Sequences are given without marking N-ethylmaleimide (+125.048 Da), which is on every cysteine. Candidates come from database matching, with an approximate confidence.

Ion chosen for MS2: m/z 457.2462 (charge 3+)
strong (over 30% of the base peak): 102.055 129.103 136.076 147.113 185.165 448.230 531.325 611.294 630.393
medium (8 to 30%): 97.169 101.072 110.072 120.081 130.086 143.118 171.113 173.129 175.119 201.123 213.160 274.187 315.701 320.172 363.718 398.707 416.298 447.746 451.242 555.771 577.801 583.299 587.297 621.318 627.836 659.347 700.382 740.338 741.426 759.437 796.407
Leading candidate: RYQYEVDRIK (0.99)
Molecular formula: C61H96N18O18
Intensity explained: 61%
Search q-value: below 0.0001
From protein: Kinesin heavy chain (Khc, P17210)
Location: 916-925
Organism: Drosophila melanogaster
Measured neutral mass: 1368.717 Da
Marked peaks:
147.11,y1 +K
416.30,y3 +RI
531.33,y4 +D
630.39,y5 +V
315.70,y5++
759.44,y6 +E
320.17,b2 +RY
448.23,b3 +Q
611.29,b4 +Y
740.34,b5 +E
555.77,b8++ +VDR
129.10,y1-H2O
130.09,y1-NH3
741.43,y6-H2O
583.30,a4
451.24,precursor-H2O+++
101.07,Imm-Q
102.06,Imm-E
136.08,Imm-Y

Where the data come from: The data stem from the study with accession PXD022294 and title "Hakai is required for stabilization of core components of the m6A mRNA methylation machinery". The sample is from Drosophila melanogaster. Sample details: strain: S2R+; material: cells; genotype: control knockdown (lacZ dsRNA). Proteolytic enzyme: trypsin. Data were collected with HCD fragmentation on Q Exactive Plus.